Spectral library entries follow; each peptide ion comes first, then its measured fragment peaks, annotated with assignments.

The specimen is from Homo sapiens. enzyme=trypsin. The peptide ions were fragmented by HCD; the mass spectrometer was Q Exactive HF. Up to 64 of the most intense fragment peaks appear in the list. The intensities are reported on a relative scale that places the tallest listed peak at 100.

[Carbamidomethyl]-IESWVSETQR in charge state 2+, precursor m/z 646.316
x: 101.071 i: 4 id: imm(Q), x: 120.081 i: 11, x: 122.082 i: 8, x: 129.102 i: 22, x: 133.044 i: 4,
x: 134.081 i: 4, x: 136.076 i: 5, x: 143.118 i: 100 id: a1, x: 147.113 i: 7, x: 152.056 i: 5,
x: 159.092 i: 7 id: imm(W), x: 171.114 i: 4 id: b1, x: 174.161 i: 5, x: 175.087 i: 6, x: 175.119 i: 15 id: y1,
x: 193.097 i: 11, x: 201.124 i: 5, x: 212.067 i: 6, x: 217.434 i: 5, x: 217.457 i: 54,
x: 219.149 i: 12, x: 229.095 i: 5, x: 232.141 i: 4, x: 247.145 i: 7, x: 248.025 i: 4,
x: 251.068 i: 11, x: 258.627 i: 4, x: 272.160 i: 36 id: a2, x: 274.120 i: 4 id: SW internal, x: 300.156 i: 18 id: b2,
x: 302.148 i: 5, x: 302.181 i: 6, x: 303.177 i: 5 id: y2, x: 369.180 i: 5 id: b3-H2O, x: 384.678 i: 5,
x: 387.190 i: 7 id: b3, x: 404.226 i: 8 id: y3, x: 430.228 i: 4, x: 467.219 i: 4, x: 473.274 i: 9,
x: 505.214 i: 11, x: 527.225 i: 10, x: 535.097 i: 4, x: 561.228 i: 6, x: 561.737 i: 4,
x: 570.233 i: 11, x: 583.244 i: 5, x: 589.300 i: 7, x: 592.248 i: 10, x: 620.300 i: 29 id: y5,
x: 623.761 i: 6, x: 628.353 i: 9, x: 629.339 i: 10, x: 630.275 i: 5, x: 694.357 i: 4,
x: 719.374 i: 22 id: y6, x: 758.445 i: 8, x: 769.475 i: 5, x: 905.451 i: 9 id: y7, x: 931.342 i: 5,
x: 992.477 i: 43 id: y8, x: 1103.519 i: 7 id: y9-H2O, x: 1121.517 i: 14 id: y9, x: 1122.535 i: 5
Assignment confidence: 85%

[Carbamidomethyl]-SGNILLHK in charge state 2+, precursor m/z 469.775
x: 102.056 i: 7, x: 104.071 i: 8, x: 110.072 i: 51 id: imm(H), x: 112.051 i: 17, x: 117.066 i: 33 id: a1,
x: 120.081 i: 9, x: 122.081 i: 12, x: 127.051 i: 9, x: 129.066 i: 12, x: 129.102 i: 40 id: y1-H2O,
x: 130.086 i: 18 id: y1-NH3, x: 134.082 i: 14, x: 136.062 i: 16, x: 136.075 i: 13, x: 147.113 i: 26 id: y1,
x: 152.056 i: 12, x: 156.077 i: 23, x: 169.133 i: 10, x: 175.119 i: 37, x: 184.071 i: 17 id: b2-H2O,
x: 197.092 i: 18, x: 200.140 i: 7, x: 202.082 i: 10 id: b2, x: 213.098 i: 8, x: 219.505 i: 39,
x: 223.156 i: 15, x: 251.150 i: 11, x: 257.161 i: 13, x: 266.161 i: 10 id: y2-H2O, x: 271.103 i: 12,
x: 274.187 i: 7, x: 284.172 i: 26 id: y2, x: 302.173 i: 9, x: 316.126 i: 14 id: b3, x: 356.020 i: 8,
x: 370.218 i: 11, x: 397.257 i: 14 id: y3, x: 429.208 i: 8 id: b4, x: 441.293 i: 100, x: 510.338 i: 17 id: y4,
x: 602.887 i: 7, x: 697.455 i: 9, x: 725.442 i: 12, x: 737.472 i: 8 id: y6, x: 794.485 i: 15 id: y7,
x: 799.366 i: 7
Assignment confidence: 90%